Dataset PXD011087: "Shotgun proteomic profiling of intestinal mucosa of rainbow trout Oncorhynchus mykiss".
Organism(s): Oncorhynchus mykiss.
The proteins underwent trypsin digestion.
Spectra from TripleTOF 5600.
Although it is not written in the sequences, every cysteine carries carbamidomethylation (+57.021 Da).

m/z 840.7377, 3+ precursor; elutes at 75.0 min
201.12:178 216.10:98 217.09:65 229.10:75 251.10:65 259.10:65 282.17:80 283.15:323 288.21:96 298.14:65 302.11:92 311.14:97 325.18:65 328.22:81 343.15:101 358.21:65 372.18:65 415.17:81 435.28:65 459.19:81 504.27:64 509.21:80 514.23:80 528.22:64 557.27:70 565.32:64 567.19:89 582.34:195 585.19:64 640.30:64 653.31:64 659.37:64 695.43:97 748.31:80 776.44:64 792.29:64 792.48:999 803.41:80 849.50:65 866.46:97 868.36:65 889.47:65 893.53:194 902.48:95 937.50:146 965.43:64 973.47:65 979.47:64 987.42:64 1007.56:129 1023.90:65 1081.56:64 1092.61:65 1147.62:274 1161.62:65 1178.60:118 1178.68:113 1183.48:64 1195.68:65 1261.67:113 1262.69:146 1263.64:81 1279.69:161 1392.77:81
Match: FYTDEGNWDLTGNNTPIFFIR - probable
Chemical formula: C117H162N28O35; Share of listed intensity explained: 36%; Bond coverage: 7 of 20; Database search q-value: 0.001; Residues the ladder does not order: F1-Y2, T3-D9, T11-N14, I17-F19, I20-R21
Identified fragments: 288.21 (y2), 695.43 (y5), 792.48 (y6), 893.53 (y7), 1279.69 (y11), 1392.77 (y12), 311.14 (b2), 565.32 (y4-NH3), 1161.62 (y10-NH3), 1261.67 (y11-H2O), 509.21 (b4-H2O), 283.15 (a2), 358.21 (internal-PIF)